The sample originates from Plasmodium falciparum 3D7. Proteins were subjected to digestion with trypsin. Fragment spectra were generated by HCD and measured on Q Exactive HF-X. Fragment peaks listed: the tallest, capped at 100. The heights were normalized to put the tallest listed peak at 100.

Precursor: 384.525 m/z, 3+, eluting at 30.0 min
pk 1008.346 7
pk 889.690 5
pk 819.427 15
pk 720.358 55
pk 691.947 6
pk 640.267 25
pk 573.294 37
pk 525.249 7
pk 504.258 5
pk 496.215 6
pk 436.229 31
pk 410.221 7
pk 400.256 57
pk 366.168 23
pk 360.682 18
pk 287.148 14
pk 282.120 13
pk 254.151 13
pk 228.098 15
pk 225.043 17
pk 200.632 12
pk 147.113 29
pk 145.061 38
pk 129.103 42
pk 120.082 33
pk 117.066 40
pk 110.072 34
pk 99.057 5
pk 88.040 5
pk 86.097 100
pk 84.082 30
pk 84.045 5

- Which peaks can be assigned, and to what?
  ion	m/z
y3 +NFR	436.229
y4 +H	573.294
y4++	287.148
y5 +F	720.358
y5++	360.682
y6 +V	819.427
y6++	410.221
y8++ +ST	504.258
b2 +SG	145.061
a2	117.066
imm(H)	110.072
imm(F)	120.082

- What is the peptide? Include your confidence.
  SGSTVFHNFR, probability 99%